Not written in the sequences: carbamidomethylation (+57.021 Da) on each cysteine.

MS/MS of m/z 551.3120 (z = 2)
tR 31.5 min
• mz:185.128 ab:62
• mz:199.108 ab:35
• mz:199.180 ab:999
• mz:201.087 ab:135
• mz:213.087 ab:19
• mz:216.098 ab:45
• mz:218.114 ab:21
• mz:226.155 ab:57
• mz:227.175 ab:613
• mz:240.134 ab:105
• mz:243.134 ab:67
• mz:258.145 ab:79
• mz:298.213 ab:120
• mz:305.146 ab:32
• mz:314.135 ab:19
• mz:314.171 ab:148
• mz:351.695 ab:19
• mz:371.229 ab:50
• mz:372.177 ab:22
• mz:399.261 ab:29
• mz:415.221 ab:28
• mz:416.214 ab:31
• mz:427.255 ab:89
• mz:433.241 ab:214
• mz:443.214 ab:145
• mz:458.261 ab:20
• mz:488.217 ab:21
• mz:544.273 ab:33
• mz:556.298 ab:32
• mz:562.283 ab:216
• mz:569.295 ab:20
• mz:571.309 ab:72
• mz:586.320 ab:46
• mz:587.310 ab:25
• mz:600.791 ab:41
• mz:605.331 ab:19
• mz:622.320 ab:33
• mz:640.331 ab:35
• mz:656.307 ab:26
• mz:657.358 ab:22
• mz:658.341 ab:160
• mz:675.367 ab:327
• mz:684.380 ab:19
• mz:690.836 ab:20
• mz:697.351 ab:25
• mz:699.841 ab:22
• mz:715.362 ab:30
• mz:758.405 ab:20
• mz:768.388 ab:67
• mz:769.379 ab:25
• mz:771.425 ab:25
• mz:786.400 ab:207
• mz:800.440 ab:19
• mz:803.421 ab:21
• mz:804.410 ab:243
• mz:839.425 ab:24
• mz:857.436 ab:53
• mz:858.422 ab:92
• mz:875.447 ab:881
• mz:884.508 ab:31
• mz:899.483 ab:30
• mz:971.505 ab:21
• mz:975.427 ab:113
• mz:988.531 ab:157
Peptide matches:
1. ILAELEKSQA - 99%
Precursor error: +1.5 ppm
Explained intensity: 84%
Cleavages seen: 8 of 9
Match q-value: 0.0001
Species: Chaetomium thermophilum
Residues the ladder does not order: Q9-A10
Peak assignments:
185.128 → int LA
199.180 → a(2)
201.087 → y(2)-NH3
216.098 → int SQ
218.114 → y(2)
227.175 → b(2)
240.134 → int EK-H2O
243.134 → int EL
258.145 → int EK
298.213 → b(3)
305.146 → y(3)
314.171 → int LAE
371.229 → int LEK
372.177 → int ELE
399.261 → a(4)
416.214 → y(4)-NH3
427.255 → b(4)
433.241 → y(4)
443.214 → int AELE
458.261 → int LEKS
544.273 → y(5)-H2O
562.283 → y(5)
657.358 → y(6)-H2O
658.341 → y(6)-NH3
675.367 → y(6)
786.400 → y(7)-H2O
804.410 → y(7)
857.436 → y(8)-H2O
858.422 → y(8)-NH3
875.447 → y(8)
884.508 → b(8)
971.505 → y(9)-NH3
988.531 → y(9)

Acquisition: The biological source of the sample is Thermochaetoides thermophila. Sample details: material: purified mitochondrial complex I. Enzymatic digestion was performed using trypsin. The spectra come from Orbitrap Fusion Lumos, and fragmentation was by HCD.